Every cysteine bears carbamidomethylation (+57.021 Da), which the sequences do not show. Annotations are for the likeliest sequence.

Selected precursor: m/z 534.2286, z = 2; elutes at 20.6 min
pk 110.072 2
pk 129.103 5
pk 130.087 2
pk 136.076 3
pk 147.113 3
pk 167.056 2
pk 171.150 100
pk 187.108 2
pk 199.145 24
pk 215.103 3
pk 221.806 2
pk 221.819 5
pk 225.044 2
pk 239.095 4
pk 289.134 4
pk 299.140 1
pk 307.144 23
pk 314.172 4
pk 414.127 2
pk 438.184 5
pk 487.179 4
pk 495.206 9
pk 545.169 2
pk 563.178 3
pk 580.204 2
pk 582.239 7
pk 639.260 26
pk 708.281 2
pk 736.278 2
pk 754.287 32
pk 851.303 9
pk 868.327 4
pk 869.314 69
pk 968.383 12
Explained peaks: y1 (147.113), y2 (307.144), y3 (438.184), y4 (495.206), y5 (582.239), y6 (639.260), y7 (754.287), y8 (869.314), y9 (968.383), b2 (199.145), b3 (314.172), y1-H2O (129.103), y1-NH3 (130.087), y2-H2O (289.134), y7-H2O (736.278), y8-H2O (851.303), a2 (171.150), internal-VD-CO (187.108), internal-VD (215.103)
Proposed peptides:
  VVDN[Deamidated]GSGMCK (very strong)
Modified residues: deamidation on N4 | Formula: C41H70N12O17S2 | Explained intensity: 90% | Cleavages seen: 9 of 9 | Precursor neutral mass: 1066.443 Da | Order taken from the database: none

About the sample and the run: The biological source of the sample is Homo sapiens. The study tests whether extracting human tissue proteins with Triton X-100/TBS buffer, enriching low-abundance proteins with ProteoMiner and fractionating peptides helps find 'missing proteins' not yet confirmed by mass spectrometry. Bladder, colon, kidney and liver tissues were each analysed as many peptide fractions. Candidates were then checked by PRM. Sample details: material: bladder tissue; method: LC-MS/MS, Q Exactive HF. Fragmentation used: HCD.